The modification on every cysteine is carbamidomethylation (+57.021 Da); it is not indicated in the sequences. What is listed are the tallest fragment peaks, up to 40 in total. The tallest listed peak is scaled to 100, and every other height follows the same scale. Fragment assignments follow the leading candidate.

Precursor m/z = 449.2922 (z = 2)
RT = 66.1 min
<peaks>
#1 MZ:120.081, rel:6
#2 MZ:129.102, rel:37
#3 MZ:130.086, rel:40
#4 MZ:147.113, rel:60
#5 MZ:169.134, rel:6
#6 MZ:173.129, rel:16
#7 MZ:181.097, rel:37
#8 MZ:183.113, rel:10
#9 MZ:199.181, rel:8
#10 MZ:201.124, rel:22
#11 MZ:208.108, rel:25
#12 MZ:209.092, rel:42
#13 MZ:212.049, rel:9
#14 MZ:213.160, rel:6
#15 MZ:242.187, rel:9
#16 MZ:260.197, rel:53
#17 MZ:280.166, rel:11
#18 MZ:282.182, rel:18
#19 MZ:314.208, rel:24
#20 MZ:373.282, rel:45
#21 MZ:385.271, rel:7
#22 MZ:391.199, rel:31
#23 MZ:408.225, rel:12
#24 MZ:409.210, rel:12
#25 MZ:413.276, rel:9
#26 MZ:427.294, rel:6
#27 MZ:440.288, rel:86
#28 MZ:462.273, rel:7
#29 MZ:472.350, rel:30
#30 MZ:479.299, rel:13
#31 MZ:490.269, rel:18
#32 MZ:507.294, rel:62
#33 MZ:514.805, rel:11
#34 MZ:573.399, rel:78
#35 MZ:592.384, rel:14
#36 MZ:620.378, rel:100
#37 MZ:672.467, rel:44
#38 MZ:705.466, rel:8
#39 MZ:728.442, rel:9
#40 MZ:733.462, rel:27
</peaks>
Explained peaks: y1-H2O 129.102, y1-NH3 130.086, y1 147.113, int. VT-CO 173.129, int. VT-H2O 183.113, int. VT 201.124, b2-H2O 208.108, b2-NH3 209.092, int. VL 213.160, y2-H2O 242.187, y2 260.197, int. TVL 314.208, y3 373.282, b4-H2O 408.225, b4-NH3 409.210, int. VTVL 413.276, int. TVLL 427.294, prec-H2O++ 440.288, y4 472.350, b5-H2O 507.294, y5 573.399, b6-H2O 620.378, y6 672.467, b7-H2O 733.462
Top hit: QPVTVLLK (0.99)
Mods: none
Molecular formula: C42H76N10O11
Mass error: +0.4 ppm
Backbone bonds with an ion: 6 of 7
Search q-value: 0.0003
Organism: Mycobacterium tuberculosis
Observed mass: 896.570 Da
Order not fixed by the main ion series: Q1-P2

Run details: Sample source (organism): Mycobacterium tuberculosis H37Rv. Protease for the digest: trypsin. The experiment used Orbitrap Eclipse as its mass spectrometer.